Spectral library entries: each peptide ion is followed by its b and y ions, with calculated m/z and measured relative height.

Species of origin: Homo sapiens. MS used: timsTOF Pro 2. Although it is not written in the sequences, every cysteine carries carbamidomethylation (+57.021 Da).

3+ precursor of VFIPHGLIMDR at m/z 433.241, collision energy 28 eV
[
938.49 (495) (y8)
841.43 (122) (y7)
704.38 (999) (y6)
647.35 (404) (y5)
599.82 (220) (y10(2+))
562.30 (277) (b10(2+))
534.27 (769) (y4)
526.29 (322) (y9(2+))
469.75 (367) (y8(2+))
421.22 (914) (y7(2+))
421.19 (431) (y3)
360.23 (211) (b3)
]

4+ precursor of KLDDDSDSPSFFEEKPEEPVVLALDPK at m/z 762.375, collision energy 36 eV
[
1306.73 (384) (y12)
1207.51 (250) (b11)
1146.51 (544) (b20(2+))
1060.44 (285) (b10)
1048.45 (687) (b18(2+))
1037.54 (602) (y18(2+))
994.02 (566) (y17(2+))
951.59 (281) (y9)
876.36 (642) (b8)
870.88 (584) (b15(2+))
854.53 (473) (y8)
846.96 (999) (y15(2+))
789.33 (620) (b7)
755.47 (290) (y7)
717.91 (794) (y13(2+))
674.30 (522) (b6)
656.40 (879) (y6)
604.26 (522) (b11(2+))
587.27 (669) (b5)
543.31 (950) (y5)
476.30 (968) (y9(2+))
472.28 (816) (y4)
438.68 (772) (b8(2+))
359.19 (919) (y3)
357.21 (326) (b3)
244.17 (535) (y2)
]

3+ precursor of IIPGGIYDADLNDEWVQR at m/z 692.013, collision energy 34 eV
[
1357.66 (167) (b13)
1059.52 (99) (y8)
946.44 (167) (y7)
924.43 (290) (y16(2+))
832.39 (201) (y6)
717.37 (999) (y5)
588.33 (400) (y4)
402.25 (278) (y3)
227.18 (414) (b2)
]

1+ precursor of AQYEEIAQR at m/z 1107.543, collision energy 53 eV
[
805.37 (742) (b7)
734.34 (742) (b6)
621.25 (419) (b5)
616.34 (608) (y5)
492.21 (910) (b4)
487.30 (999) (y4)
]

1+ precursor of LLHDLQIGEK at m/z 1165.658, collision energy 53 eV
[
1019.55 (620) (b9)
939.49 (614) (y8)
833.49 (725) (b7)
720.40 (411) (b6)
687.40 (999) (y6)
592.35 (797) (b5)
574.32 (640) (y5)
]

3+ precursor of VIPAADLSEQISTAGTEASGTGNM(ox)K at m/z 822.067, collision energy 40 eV
[
1440.66 (318) (y15)
1327.58 (337) (y14)
1325.69 (324) (b13)
1240.55 (454) (y13)
1224.65 (91) (b12)
1139.50 (344) (y12)
1137.61 (480) (b11)
1126.52 (966) (y23(2+))
1068.46 (545) (y11)
1024.53 (954) (b10)
1011.44 (603) (y10)
910.39 (824) (y9)
896.47 (999) (b9)
781.35 (792) (y8)
767.43 (869) (b8)
710.31 (688) (y7)
680.40 (733) (b7)
623.28 (713) (y6)
567.31 (817) (b6)
566.26 (597) (y5)
506.22 (590) (y10(2+))
465.21 (817) (y4)
452.29 (765) (b5)
294.15 (966) (y2)
]

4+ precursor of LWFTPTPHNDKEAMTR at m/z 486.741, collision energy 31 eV
[
1299.61 (273) (y11)
1198.56 (473) (y10)
1101.51 (322) (y9)
964.45 (333) (y8)
850.41 (322) (y7)
843.44 (298) (b7)
749.36 (999) (y13(2+))
735.38 (396) (y6)
698.84 (967) (y12(2+))
650.31 (371) (y11(2+))
607.29 (673) (y5)
599.79 (894) (y10(2+))
551.26 (691) (y9(2+))
482.73 (757) (y8(2+))
478.24 (704) (y4)
447.24 (733) (b3)
407.21 (428) (y3)
300.17 (512) (b2)
]

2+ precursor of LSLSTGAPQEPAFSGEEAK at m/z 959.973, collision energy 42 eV
[
1417.66 (378) (y14)
1360.64 (607) (y13)
1289.60 (257) (y12)
1064.49 (50) (y10)
984.50 (526) (b10)
935.45 (333) (y9)
855.46 (378) (b9)
838.39 (450) (y8)
767.36 (999) (y7)
630.35 (666) (b7)
620.29 (576) (y6)
559.31 (437) (b6)
533.26 (693) (y5)
401.24 (481) (b4)
]

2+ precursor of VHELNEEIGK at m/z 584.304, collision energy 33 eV
[
1068.53 (672) (y9)
931.47 (999) (y8)
802.43 (829) (y7)
689.35 (406) (y6)
575.30 (781) (y5)
317.22 (375) (y3)
237.13 (908) (b2)
]